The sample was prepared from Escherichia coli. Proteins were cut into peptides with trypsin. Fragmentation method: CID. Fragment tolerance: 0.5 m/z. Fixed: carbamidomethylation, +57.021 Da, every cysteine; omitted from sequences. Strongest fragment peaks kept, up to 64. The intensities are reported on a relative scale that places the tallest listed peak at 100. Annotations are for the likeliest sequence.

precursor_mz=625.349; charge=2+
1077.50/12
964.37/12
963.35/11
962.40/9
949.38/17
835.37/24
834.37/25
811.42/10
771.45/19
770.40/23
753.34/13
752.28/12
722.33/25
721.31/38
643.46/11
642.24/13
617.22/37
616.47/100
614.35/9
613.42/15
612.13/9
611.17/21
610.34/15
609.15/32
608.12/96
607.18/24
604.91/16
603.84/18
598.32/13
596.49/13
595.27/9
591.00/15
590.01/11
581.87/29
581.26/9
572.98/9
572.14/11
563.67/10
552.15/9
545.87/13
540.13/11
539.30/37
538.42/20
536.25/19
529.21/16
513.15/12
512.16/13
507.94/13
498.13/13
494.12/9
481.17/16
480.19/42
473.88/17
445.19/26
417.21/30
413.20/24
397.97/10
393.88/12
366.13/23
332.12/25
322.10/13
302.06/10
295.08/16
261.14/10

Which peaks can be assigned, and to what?
mz,ion
322.10,y(2)
480.19,y(4)
608.12,y(5)
721.31,y(6)
834.37,y(7)
962.40,y(8)
538.42,y(9)^2+
581.87,y(10)^2+
529.21,b(5)
642.24,b(6)
770.40,b(7)
512.16,b(5)-NH3
752.28,b(7)-H2O
753.34,b(7)-NH3
616.47,p-H2O^2+
617.22,p-NH3^2+
481.17,y(4) 13C
609.15,y(5) 13C

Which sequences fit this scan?
SSLQILQGTFR - 0.99